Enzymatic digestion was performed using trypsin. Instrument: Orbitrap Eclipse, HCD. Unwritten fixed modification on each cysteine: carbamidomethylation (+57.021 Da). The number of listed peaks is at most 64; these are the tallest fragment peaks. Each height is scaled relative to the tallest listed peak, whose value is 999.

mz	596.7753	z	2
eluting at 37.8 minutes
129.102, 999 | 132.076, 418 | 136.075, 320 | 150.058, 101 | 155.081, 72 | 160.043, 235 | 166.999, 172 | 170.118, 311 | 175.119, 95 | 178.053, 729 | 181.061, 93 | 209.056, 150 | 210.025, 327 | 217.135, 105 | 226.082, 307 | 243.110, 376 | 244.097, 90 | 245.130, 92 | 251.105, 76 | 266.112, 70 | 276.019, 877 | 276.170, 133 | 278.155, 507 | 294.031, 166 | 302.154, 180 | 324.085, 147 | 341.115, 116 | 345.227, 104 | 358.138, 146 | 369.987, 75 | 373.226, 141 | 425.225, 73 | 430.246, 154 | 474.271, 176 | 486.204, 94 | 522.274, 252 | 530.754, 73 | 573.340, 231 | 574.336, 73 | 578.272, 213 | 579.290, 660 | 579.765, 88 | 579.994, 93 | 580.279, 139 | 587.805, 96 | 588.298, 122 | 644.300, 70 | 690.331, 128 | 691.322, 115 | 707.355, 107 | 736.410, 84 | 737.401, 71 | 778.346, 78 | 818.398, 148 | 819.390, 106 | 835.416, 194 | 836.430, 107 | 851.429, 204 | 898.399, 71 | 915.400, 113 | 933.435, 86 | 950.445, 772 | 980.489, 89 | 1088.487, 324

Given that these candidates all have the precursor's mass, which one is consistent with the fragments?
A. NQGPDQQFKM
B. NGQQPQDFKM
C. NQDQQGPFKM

Option C, NQDQQGPFKM.

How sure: 0.99
Annotated peaks:
950.445,y8
579.290,y5
278.155,y2
243.110,b2
226.082,b2-NH3
522.274,y4
835.416,y7
302.154,GPF internal
430.246,GPFK internal
818.398,y7-NH3
358.138,b3
373.226,PFK internal
690.331,y6-NH3
341.115,b3-NH3
915.400,b8
707.355,y6
150.058,y1
486.204,b4
425.225,y3
530.754,y9-H2O²⁺